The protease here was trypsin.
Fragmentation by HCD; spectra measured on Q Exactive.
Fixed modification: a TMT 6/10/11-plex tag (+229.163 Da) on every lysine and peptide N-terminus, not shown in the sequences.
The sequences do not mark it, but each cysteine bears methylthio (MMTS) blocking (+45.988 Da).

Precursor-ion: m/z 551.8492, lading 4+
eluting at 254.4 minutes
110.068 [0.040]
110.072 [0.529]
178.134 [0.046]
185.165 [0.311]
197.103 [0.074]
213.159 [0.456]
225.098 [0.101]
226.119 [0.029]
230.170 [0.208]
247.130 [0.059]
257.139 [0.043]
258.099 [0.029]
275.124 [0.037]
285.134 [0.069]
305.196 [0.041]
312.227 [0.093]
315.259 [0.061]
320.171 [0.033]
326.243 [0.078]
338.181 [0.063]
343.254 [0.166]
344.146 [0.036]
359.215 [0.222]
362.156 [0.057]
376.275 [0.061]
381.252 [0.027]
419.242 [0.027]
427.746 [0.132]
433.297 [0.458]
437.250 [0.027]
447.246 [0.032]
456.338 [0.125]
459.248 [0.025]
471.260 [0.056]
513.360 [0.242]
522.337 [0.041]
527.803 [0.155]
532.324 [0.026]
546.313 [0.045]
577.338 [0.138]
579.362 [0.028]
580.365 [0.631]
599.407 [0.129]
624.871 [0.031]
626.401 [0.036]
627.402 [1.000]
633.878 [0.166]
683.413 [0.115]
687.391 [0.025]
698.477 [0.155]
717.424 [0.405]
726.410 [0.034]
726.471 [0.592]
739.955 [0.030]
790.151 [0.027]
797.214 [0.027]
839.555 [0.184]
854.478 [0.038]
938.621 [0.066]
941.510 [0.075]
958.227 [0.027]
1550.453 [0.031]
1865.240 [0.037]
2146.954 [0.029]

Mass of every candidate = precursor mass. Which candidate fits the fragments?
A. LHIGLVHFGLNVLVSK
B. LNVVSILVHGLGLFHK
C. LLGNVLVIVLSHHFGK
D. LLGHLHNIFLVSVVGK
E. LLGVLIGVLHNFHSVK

C, namely LLGNVLVIVLSHHFGK. Count the b and y ions that match: 2 for A, 2 for B, 21 for C, 5 for D and 6 for E.

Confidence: 99%
Annotation: H immonium 110.072, internal VL-CO 185.165, internal SH-CO 197.103, internal VL 213.159, internal SH 225.098, whole tag 230.170, internal HH-CO 247.130, internal HF-CO 257.139, internal HH 275.124, internal HF 285.134, internal VLV 312.227, a1 315.259, internal LSH-H2O 320.171, internal LVI 326.243, internal LSH 338.181, b1 343.254, internal SHH-H2O 344.146, y4^2 359.215, internal SHH 362.156, y1 376.275, y5^2 427.746, y2 433.297, internal VLSH 437.250, b2 456.338, y6^2 471.260, b3 513.360, y7^2 527.803, y8^2 577.338, y3 580.365, a4 599.407, y9-H2O^2 624.871, b4 627.402, y9^2 633.878, y10^2 683.413, a5 698.477, y4 717.424, b5 726.471, y11^2 739.955, b6 839.555, y5 854.478, b7 938.621, y6 941.510